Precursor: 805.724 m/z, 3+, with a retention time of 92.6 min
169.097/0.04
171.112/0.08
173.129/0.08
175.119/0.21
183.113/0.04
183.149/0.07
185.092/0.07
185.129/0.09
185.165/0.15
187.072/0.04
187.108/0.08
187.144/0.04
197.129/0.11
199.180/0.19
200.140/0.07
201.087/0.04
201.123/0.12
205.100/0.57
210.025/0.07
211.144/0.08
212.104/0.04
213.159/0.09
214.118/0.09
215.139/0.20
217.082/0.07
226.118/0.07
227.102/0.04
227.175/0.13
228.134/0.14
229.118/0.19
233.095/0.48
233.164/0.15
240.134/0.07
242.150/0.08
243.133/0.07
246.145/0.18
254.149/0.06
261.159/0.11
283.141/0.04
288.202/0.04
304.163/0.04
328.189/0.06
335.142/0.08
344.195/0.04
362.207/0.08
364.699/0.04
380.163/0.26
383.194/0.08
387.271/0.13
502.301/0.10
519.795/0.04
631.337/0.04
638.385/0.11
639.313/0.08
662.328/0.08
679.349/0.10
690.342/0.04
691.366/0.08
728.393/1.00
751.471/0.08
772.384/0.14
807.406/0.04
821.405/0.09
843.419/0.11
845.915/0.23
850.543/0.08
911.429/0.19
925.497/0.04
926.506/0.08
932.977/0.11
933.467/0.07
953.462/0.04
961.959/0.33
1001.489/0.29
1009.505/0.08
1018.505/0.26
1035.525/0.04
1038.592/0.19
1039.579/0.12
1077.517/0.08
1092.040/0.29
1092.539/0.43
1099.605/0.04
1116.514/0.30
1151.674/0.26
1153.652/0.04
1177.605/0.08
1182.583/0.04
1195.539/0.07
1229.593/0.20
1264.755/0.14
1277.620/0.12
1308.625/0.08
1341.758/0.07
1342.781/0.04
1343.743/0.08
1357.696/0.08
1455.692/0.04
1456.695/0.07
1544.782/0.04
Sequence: TMFLTMFGEKLN(+0.98)GTDPEDVIR
Estimated confidence: firm, 99%
PTMs: deamidation on N12; Formula: C106H167N25O35S2; Order not shown by the fragments: T1-M2, G8-E9, G13-T14
Peak annotations:
ion	m/z
y6	728.393
a2	205.100
b2	233.095
y19++ 13C	1092.539
y17++	961.959
y10	1116.514
y9	1001.489
y19++	1092.040
y18++	1018.505
b3	380.163
y15++	845.915
y1	175.119
internal LT	215.139
y11	1229.593
internal LN(+0.98)	229.118
y16++	911.429
internal VI-CO	185.165
internal FL-CO	233.164
y14++	772.384
y3	387.271
internal LN(+0.98)-CO	201.123
internal FL	261.159
y7	843.419
internal LT-H2O	197.129
y12++	679.349
y4	502.301
internal VI	213.159
internal FLT	362.207
y18-H2O++	1009.505
y12	1357.696
internal TD	217.082
internal GE	187.072
internal PE	227.102
y6++	364.699
internal LT-CO	187.144
y2	288.202
internal FLT-H2O	344.195
y5	631.337

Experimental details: The sample derives from Homo sapiens. Sample conditions: material: lung tissue; clinical group: adjacent non-malignant lung tissue; method: nanoLC-MS/MS, Q Exactive Plus, data-dependent, label-free. Method used for fragmentation: HCD.